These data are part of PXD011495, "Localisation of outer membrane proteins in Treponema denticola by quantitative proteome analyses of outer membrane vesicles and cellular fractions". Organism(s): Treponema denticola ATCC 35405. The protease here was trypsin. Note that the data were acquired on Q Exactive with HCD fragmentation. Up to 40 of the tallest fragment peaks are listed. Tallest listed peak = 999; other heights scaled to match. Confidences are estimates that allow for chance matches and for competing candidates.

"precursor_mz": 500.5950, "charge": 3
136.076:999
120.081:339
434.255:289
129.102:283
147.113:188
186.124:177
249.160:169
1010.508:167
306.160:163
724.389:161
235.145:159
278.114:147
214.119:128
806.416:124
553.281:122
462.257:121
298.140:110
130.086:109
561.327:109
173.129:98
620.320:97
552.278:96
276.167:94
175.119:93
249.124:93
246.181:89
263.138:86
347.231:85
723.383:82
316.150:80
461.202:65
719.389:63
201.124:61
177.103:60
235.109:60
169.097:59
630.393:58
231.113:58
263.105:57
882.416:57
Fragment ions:
147.11 → y1 +K
434.26 → y3 +MR
620.32 → y5 +AD
719.39 → y6 +V
806.42 → y7 +S
1010.51 → y9 +GF
129.10 → y1-H2O
130.09 → y1-NH3
249.16 → a2
186.12 → int(NV-CO)
214.12 → int(NV)
235.11 → int(FS)
278.11 → int(YN)
120.08 → immonium F
136.08 → immonium Y
Top hit: IYNVGFSVADMRK
Confidence: confident, 99%
PTMs: none
Elemental formula: C67H106N18O19S
Calculated monoisotopic mass: 1498.7602 Da
Mass error: +2.0 ppm
Matched intensity: 59%
Cleavages seen: 6 of 12
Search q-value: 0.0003
Protein match: Lipoprotein, putative (TDE_1584, Q73MC5)
Protein's organism: Treponema denticola
Looks chimeric with: IKDFATVYVDTVK [z=3] - y2 246.18, y3 347.23, y4 462.26, y5 561.33, y6 724.39